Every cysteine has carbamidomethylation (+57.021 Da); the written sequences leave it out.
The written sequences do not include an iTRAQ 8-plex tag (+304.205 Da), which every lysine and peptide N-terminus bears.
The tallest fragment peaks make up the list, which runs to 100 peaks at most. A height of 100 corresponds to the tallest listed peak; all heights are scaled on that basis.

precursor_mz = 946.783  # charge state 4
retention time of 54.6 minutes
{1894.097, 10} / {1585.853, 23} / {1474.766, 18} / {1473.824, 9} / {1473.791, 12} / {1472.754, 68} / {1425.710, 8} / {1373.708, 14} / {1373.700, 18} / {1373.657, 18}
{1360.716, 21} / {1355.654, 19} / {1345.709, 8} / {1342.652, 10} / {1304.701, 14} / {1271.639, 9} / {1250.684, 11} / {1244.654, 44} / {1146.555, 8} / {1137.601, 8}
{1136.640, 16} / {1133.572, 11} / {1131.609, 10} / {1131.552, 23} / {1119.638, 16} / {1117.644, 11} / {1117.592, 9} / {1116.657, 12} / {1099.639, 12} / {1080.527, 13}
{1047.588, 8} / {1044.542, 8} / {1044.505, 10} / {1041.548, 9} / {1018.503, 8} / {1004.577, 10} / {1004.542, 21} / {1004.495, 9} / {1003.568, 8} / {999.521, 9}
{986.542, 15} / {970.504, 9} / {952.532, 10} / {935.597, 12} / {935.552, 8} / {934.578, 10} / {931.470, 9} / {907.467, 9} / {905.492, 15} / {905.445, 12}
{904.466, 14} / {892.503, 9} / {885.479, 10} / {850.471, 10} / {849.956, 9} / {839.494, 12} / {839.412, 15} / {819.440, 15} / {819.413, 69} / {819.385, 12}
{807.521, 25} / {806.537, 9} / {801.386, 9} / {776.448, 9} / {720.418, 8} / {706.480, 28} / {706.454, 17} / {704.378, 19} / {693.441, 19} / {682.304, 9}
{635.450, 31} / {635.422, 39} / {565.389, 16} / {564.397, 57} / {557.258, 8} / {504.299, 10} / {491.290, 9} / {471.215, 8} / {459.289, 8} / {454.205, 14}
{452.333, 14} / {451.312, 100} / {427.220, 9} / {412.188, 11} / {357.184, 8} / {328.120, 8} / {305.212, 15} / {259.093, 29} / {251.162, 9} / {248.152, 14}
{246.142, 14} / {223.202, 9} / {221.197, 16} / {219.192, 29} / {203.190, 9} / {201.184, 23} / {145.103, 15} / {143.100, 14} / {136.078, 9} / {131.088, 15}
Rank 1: AQEADPTNLEVLLALGVSHTNELEQTAALK
Est. probability: 0.99
PTMs: only the fixed ones | Chemical formula: C151[13C]14H275N43[15N]2O55 | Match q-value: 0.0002 | Residues whose order the peaks leave open: A1-Q2, E3-A4, P6-N8, L13-L23
Peak annotations: 451.312 y1, 819.413 b5, 1472.754 b11, 564.397 y2, 1244.654 b9, 635.450 y3, 706.480 y4, 807.521 y5, 1131.552 b8, 1585.853 b12, 1360.716 b23++, 1355.654 b10-H2O, 704.378 b4, 1373.700 b10, 305.212 cleaved tag, 935.597 y6, 504.299 b2, 999.521 b7-H2O, 1047.588 y7-NH3, 459.289 y6-H2O++

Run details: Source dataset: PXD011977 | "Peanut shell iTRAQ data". Organism: Arachis hypogaea. Sample conditions: run type: fraction series; material: shell; extract: high-pH reversed-phase peptide fraction; itraq channels: mixed treatment conditions. enzyme=trypsin. Data acquired on TripleTOF 5600.